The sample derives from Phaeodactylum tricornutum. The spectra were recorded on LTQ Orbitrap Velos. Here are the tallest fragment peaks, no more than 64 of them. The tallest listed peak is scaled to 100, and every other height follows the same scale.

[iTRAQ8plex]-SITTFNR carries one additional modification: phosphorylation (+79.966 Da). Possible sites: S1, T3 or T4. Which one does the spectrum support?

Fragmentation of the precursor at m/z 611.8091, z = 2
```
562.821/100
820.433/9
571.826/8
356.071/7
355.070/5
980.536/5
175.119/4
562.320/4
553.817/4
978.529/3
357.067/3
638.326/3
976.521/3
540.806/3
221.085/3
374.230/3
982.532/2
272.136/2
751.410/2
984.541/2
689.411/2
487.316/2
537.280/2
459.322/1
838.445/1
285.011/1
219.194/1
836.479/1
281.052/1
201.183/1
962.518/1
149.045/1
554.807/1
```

The location is S1: [iTRAQ8plex]-S[Phospho]ITTFNR. Placement on S1 fits y5 at 638.326 and y6 at 751.410; placement on T3 does not. The evidence from y4 at 537.280, y5 at 638.326 and y6 at 751.410 fits S1 and not T4.

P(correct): 0.99
Fragment matches: 175.12 y1, 537.28 y4, 638.33 y5, 751.41 y6, 272.14 y2-NH3, 487.32 b2-H3PO4, 689.41 b4-H3PO4, 836.48 b5-H3PO4, 562.82 prec-H3PO4++